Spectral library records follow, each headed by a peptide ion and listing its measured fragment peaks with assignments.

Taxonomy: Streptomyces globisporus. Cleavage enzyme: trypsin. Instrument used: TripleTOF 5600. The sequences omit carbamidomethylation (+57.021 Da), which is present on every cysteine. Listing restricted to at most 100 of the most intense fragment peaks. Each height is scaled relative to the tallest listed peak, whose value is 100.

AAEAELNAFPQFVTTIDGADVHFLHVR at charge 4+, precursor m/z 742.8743
70.068: 17 [Imm-P]
84.047: 9
86.098: 39 [Imm-L/I]
110.073: 20 [Imm-H]
115.088: 35 [a2]
120.084: 100
130.086: 5
143.085: 32
173.098: 7
175.130: 6
185.096: 7
185.166: 5
187.147: 9
201.087: 18
203.110: 13
219.148: 6
226.115: 30
226.125: 37
245.082: 5
257.199: 13
272.123: 23 [b3]
276.133: 6
299.179: 7
312.114: 6
315.168: 9 [a4]
333.162: 6
343.167: 6 [b4]
345.195: 6
349.227: 21
371.175: 8
373.176: 7
373.190: 24
395.242: 8
401.165: 10 [int(AEAE)]
411.244: 13 [y3]
411.265: 7
427.196: 6
431.217: 6
455.258: 7
472.208: 10 [b5]
472.248: 10
487.178: 5
524.323: 15 [y4]
524.343: 11
525.265: 5
567.306: 5 [y10-NH3²⁺]
569.263: 5
575.817: 11 [y10²⁺]
633.322: 7 [y11²⁺]
633.335: 8
671.385: 16
671.403: 21 [y5]
685.339: 8
689.857: 9 [y12²⁺]
689.882: 6
699.329: 8 [b7]
699.346: 6
740.372: 9
740.388: 5 [y13²⁺]
770.352: 12
770.367: 7 [b8]
787.384: 10
790.889: 5
790.938: 5
808.424: 14
808.459: 25 [y6]
808.488: 10
840.434: 8 [y15²⁺]
900.417: 7 [b9-NH3]
907.509: 20
907.525: 10 [y7]
907.544: 17
907.574: 5
913.984: 7 [y16²⁺]
917.426: 6 [b9]
917.459: 8
997.482: 6 [b10-NH3]
1022.533: 5
1022.548: 7 [y8]
1022.589: 5
1026.536: 9 [y18²⁺]
1150.590: 18
1150.610: 20 [y10]
1150.629: 12
1150.647: 9
1265.585: 18
1265.623: 32 [y11]
1265.677: 8
1265.700: 6
1378.709: 8 [y12]
1378.737: 5
1479.731: 9
1484.831: 5
1580.811: 14 [y14]
1580.844: 11
1679.907: 6 [y15]
1826.915: 6
1827.024: 12
2051.113: 16
4273.025: 5
Estimated confidence: 99%

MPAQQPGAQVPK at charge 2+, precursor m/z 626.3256
70.070: 11
72.085: 8
84.084: 6
86.102: 6
104.056: 30
133.074: 25
145.071: 5
147.120: 7
180.085: 22
201.144: 12
205.103: 23
210.022: 28
210.040: 8
226.120: 6 [int(PGA)]
226.156: 11 [y2-H2O]
229.117: 6
244.166: 96 [y2]
257.131: 17
282.122: 6 [b3-H2O]
289.152: 9
291.187: 7
293.211: 9
297.145: 18
300.133: 31 [b3]
311.136: 6
317.156: 11
337.164: 14
339.949: 7
343.241: 7
354.172: 26
365.187: 12
399.214: 5
400.201: 5 [a4]
401.218: 6
409.219: 12
425.212: 12 [int(PAQQ)]
425.230: 35
428.193: 16 [b4]
428.216: 6
436.232: 9
445.229: 10
453.229: 10
453.245: 16 [int(PGAQV)]
453.261: 15
457.190: 26
465.221: 6
528.260: 6
539.227: 10 [b5-NH3]
551.288: 5
556.267: 17
556.293: 8
560.791: 9
560.817: 24 [y11²⁺]
560.830: 19
563.304: 5
617.816: 6 [p-NH3²⁺]
632.312: 5
681.364: 6
696.367: 33
696.392: 66
696.413: 100 [y7]
707.359: 21
710.346: 7
713.122: 6
764.339: 12 [b8-NH3]
778.391: 5
781.348: 7
781.360: 7 [b8]
806.399: 10
806.430: 11
807.413: 7
807.459: 17
824.430: 15
824.458: 12 [y8]
860.465: 5
877.435: 8
877.454: 11
889.422: 10
891.395: 8
909.398: 8
909.438: 19 [b9]
934.484: 11
934.550: 7
952.503: 10
952.530: 7 [y9]
959.477: 7
980.499: 7 [a10]
986.531: 7
1008.446: 6
1008.464: 11
1008.496: 27 [b10]
1023.516: 11
1023.537: 25
1023.556: 14 [y10]
1023.577: 6
1103.565: 9
1103.596: 9 [y11-NH3]
1111.497: 21
1161.607: 10
1251.798: 24
Estimated confidence: 99%

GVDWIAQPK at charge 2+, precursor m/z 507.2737
70.067: 3 [Imm-P]
72.083: 7 [Imm-V]
84.082: 2
86.099: 13 [Imm-L/I]
101.073: 3
129.105: 100
132.080: 2
133.074: 3
143.045: 3
147.116: 5
157.099: 47 [b2]
159.094: 29 [Imm-W]
175.118: 2
187.088: 4
199.186: 6
200.106: 3
210.024: 3
226.150: 2
228.179: 2
244.167: 60 [y2]
272.125: 19 [b3]
272.177: 5
274.118: 18 [int(DW-CO)]
284.106: 7
298.151: 1
300.169: 3 [int(WI)]
300.180: 2
302.113: 29 [int(DW)]
313.193: 3
349.248: 1
354.201: 2
354.218: 8
363.204: 3 [y6-NH3²⁺]
369.247: 1
372.221: 7 [y3]
372.235: 6
387.208: 1
397.346: 2
413.174: 1
413.187: 2
415.194: 12 [int(DWI)]
417.201: 1
429.229: 6 [y7²⁺]
429.245: 2
430.179: 2
430.207: 11 [a4]
443.254: 26 [y4]
443.269: 34
450.242: 3
451.310: 7
451.336: 1
453.337: 4
458.198: 8 [b4]
458.238: 2
472.211: 3
472.227: 1
486.219: 3
486.240: 6
486.257: 1
498.271: 7 [p-H2O²⁺]
498.284: 5
509.305: 1
511.221: 1
511.281: 1
525.277: 2
525.289: 1
529.237: 1
543.283: 3
543.301: 4
556.342: 52 [y5]
559.248: 2
571.279: 4 [b5]
571.308: 4
614.280: 2
625.352: 3
642.312: 3 [b6]
642.338: 3
671.311: 1
673.339: 1
709.393: 10
716.259: 2
716.276: 1
741.350: 2
742.394: 10
742.420: 28 [y6]
742.444: 15
743.500: 1
752.365: 1 [b7-H2O]
770.365: 2
770.388: 1 [b7]
770.408: 2
786.265: 5
786.295: 2
787.290: 8
787.320: 5
821.471: 2
839.463: 2
857.431: 38
857.450: 48 [y7]
995.482: 2
Estimated confidence: 99%